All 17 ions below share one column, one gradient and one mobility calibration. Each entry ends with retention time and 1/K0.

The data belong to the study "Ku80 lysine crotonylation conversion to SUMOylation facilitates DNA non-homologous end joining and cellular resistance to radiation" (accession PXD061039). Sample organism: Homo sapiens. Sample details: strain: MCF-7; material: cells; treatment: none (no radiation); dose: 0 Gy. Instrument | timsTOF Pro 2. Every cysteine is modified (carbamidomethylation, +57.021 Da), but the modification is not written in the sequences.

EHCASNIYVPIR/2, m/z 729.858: 21.9 min, 1/K0 1.006
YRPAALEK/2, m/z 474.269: 5.2 min, 1/K0 0.855
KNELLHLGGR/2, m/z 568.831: 9.5 min, 1/K0 0.895
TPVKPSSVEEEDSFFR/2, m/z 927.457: 31.6 min, 1/K0 1.123
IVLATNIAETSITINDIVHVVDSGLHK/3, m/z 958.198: 84.1 min, 1/K0 1.190
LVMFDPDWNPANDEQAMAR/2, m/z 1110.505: 67.0 min, 1/K0 1.237
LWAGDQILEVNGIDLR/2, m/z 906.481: 74.3 min, 1/K0 1.125
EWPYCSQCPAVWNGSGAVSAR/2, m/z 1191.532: 49.4 min, 1/K0 1.252
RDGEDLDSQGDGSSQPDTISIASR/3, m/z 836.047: 24.5 min, 1/K0 0.911
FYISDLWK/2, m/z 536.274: 62.3 min, 1/K0 0.863
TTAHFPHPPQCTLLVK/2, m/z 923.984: 27.6 min, 1/K0 1.158
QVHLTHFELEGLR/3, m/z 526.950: 32.7 min, 1/K0 0.896
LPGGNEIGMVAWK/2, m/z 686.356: 48.5 min, 1/K0 0.985
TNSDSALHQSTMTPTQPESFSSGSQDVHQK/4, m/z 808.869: 19.9 min, 1/K0 1.022
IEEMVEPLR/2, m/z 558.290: 28.8 min, 1/K0 0.883
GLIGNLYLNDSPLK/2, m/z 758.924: 61.7 min, 1/K0 1.033
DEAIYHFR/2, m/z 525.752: 18.4 min, 1/K0 0.874